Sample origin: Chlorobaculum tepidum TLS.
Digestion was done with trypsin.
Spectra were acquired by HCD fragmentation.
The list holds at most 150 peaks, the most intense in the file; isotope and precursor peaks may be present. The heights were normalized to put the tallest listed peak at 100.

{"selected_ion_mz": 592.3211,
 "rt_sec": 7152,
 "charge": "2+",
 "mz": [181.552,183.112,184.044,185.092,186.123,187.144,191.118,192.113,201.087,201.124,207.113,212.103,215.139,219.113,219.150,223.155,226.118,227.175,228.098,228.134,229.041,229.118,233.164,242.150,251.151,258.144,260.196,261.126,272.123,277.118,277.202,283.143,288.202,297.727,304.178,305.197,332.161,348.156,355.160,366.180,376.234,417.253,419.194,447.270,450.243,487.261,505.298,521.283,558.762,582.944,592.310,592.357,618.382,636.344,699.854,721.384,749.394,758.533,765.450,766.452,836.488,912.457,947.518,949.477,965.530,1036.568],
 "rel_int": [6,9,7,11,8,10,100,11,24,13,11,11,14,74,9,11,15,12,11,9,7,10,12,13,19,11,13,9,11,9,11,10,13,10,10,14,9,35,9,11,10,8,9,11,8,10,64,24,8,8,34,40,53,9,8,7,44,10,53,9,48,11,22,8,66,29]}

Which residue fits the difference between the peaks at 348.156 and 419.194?
They sit 71.038 apart, and that matches alanine (A) (residue mass 71.037).

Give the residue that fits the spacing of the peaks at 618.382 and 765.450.
Between the peaks lies a gap of 147.068, matching phenylalanine (F), for which the residue mass is 147.068.

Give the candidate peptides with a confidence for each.
FAEAFIGSTLK
Estimated probability: 0.99

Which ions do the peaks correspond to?
a2 191.12
b2 219.11
y9 965.53
y5 505.30
y6 618.38
y7 765.45
y8 836.49
b3 348.16
y10 1036.57
int. AE 201.09
y9-H2O 947.52
int. TL 215.14
y2 260.20
int. IGS 258.14
int. AEA 272.12
int. TL-CO 187.14
b4 419.19
y7 isotope 766.45

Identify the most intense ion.
The m/z 191.118 peak is a2, meaning the first 2 residues (FA), charge 1+, minus CO.